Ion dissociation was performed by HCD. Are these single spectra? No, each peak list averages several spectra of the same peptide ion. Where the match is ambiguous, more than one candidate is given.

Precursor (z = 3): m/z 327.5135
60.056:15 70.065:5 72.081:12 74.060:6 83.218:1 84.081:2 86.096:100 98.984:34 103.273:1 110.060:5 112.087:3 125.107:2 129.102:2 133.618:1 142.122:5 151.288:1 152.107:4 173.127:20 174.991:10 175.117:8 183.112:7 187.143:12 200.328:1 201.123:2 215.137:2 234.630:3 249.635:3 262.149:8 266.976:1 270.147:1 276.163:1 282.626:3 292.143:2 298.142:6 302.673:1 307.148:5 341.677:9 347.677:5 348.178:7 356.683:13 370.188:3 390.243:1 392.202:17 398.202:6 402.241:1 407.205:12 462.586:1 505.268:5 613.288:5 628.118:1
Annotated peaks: {"175.117": "y1", "262.149": "y2", "215.137": "b2", "187.143": "a2", "72.081": "Imm-V", "74.060": "Imm-T", "86.096": "Imm-L/I", "112.087": "Imm-R-NH3"}
Plausible peptides:
1. LTVDK[Hex]SR | 0.95
Theoretical neutral mass: 979.5186 Da
Explained intensity: 39%
Residues whose order the peaks leave open: L1-T2, V3-K5